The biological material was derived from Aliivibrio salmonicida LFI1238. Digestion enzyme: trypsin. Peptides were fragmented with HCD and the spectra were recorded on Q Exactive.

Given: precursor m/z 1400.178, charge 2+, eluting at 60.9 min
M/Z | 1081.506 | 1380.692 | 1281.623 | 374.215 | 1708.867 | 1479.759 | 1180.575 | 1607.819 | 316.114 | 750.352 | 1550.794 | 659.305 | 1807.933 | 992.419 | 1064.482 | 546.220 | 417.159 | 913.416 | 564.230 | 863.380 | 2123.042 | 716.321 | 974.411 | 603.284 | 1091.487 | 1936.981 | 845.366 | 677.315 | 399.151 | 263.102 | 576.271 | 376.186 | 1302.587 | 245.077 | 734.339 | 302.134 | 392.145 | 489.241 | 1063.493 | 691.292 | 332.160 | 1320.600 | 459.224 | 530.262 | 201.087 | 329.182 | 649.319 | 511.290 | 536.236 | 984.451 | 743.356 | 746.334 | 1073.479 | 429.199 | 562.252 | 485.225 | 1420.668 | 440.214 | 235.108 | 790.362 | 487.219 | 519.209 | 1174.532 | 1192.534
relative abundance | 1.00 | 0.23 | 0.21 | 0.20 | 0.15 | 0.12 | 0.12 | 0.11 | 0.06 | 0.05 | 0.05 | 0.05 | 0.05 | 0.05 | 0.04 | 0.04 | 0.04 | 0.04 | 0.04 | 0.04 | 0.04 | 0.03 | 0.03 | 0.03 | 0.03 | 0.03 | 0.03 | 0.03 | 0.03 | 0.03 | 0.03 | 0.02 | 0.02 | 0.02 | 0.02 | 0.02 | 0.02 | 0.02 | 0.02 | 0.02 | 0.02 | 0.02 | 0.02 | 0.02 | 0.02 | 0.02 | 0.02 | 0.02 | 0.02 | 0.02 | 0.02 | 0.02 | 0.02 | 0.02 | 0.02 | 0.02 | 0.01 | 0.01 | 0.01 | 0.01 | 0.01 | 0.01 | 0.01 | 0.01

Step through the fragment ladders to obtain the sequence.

Precursor m/z 1400.178, charge 2+, neutral mass 2798.341 Da.

y ions read from the C-terminal end; the starting point is water plus a proton (19.018):
y(n) 374.215: +355.197 = a gap, left open
y(n) 489.241: +115.026 = D
y(n) 603.284: +114.043 = N
y(n) 750.352: +147.068 = F
y(n) 913.416: +163.064 = Y
y(n) 984.451: +71.035 = A
y(n) 1081.506: +97.055 = P
y(n) 1180.575: +99.069 = V
y(n) 1281.623: +101.048 = T
y(n) 1380.692: +99.069 = V
y(n) 1479.759: +99.067 = V
y(n) 1550.794: +71.035 = A
y(n) 1607.819: +57.025 = G
y(n) 1708.867: +101.048 = T
y(n) 1807.933: +99.066 = V
y(n) 1936.981: +129.048 = E
y(n) 2123.042: +186.061 = a gap, perhaps W, or A + D, or E + G
How far from the last y ion to MH+? 676.31 = a gap, left open

b ions, from the N-terminus, starting at a proton (1.007):
b(n) 302.134: +301.127 = a gap, left open
b(n) 417.159: +115.025 = D
b(n) 564.230: +147.071 = F
b(n) 677.315: +113.085 = L/I
b(n) 734.339: +57.024 = G
b(n) 863.380: +129.041 = E
b(n) 992.419: +129.039 = E
b(n) 1091.487: +99.068 = V
b(n) 1192.534: +101.047 = T
b(n) 1320.600: +128.066 = a gap, perhaps Q, or A + G

So far the sequence reads [301.127]DFLGEEVTGAVVTVPAYFND[355.197], with masses in place of the unread parts. L stands for leucine or isoleucine, which have the same mass.

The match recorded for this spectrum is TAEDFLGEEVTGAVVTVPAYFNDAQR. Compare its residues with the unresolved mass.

TAE weighs 301.127, for the gap of 301.127.
AQR weighs 355.197, for the gap of 355.197.
Calculated mass 2798.340 Da; observed 2798.341 Da.

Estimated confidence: 0.99
Fragment assignments:
ion	m/z
y9	1081.506
y12	1380.692
y11	1281.623
y3	374.215
y16	1708.867
y13	1479.759
y10	1180.575
y15	1607.819
internal-AED	316.114
y6	750.352
y14	1550.794
b6-H2O	659.305
y17	1807.933
b9	992.419
y9-NH3	1064.482
b5-H2O	546.220
b4	417.159
y7	913.416
b5	564.230
b8	863.380
y20	2123.042
b7-H2O	716.321
b9-H2O	974.411
y5	603.284
b10	1091.487
y18	1936.981
b8-H2O	845.366
b6	677.315
b4-H2O	399.151
internal-DF	263.102
internal-DFL	376.186
b13-H2O	1302.587
internal-ED	245.077
b7	734.339
b3	302.134
internal-EDF	392.145
y4	489.241
y9-H2O	1063.493
internal-PAY	332.160
b13	1320.600
internal-AE	201.087
internal-VTGA	329.182
a6	649.319
a5	536.236
y8	984.451
b10-H2O	1073.479
internal-LGEE	429.199
internal-AY	235.108
b11-H2O	1174.532
b11	1192.534